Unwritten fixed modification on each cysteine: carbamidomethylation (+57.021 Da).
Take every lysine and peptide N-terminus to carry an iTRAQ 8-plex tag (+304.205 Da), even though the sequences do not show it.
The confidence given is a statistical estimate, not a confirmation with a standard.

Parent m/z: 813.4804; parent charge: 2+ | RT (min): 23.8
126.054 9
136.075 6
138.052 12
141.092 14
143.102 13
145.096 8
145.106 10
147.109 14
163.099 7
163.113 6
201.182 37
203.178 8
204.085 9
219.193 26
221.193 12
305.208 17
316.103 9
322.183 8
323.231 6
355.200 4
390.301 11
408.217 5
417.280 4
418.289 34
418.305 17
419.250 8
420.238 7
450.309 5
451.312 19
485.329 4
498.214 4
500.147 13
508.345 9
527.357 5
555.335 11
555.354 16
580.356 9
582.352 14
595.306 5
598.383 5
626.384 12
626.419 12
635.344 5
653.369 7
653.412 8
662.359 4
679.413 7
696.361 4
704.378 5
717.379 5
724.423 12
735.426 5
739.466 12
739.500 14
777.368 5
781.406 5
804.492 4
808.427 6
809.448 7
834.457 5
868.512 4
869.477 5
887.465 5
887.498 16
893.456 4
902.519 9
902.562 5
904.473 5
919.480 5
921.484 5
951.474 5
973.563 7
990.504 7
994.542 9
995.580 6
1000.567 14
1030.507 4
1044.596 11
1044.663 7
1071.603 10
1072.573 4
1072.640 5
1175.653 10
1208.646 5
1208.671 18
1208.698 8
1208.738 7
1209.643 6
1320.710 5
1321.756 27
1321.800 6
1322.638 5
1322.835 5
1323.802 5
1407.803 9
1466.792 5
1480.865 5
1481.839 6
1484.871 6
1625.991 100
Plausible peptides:
1. IHAIYAAMK | 99%
Modified residues: only the fixed ones
Share of listed intensity explained: 25%
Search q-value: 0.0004
Peak assignments: 451.312 is y1, 582.352 is y2, 724.423 is y4, 1000.567 is y6, 1071.603 is y7, 1208.671 is y8, 418.289 is b1, 555.354 is b2, 626.384 is b3, 739.466 is b4, 902.519 is b5, 973.563 is b6, 1044.596 is b7, 1175.653 is b8, 390.301 is a1, 527.357 is a2, 598.383 is a3, 322.183 is int(HAI), 136.075 is Y immonium, 305.208 is whole tag

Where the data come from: Sample species: Arachis hypogaea. Recorded for this sample: run type: fraction series; material: shell; extract: high-pH reversed-phase peptide fraction; itraq channels: mixed treatment conditions. The enzyme used for digestion was trypsin. Instrument of acquisition: TripleTOF 5600.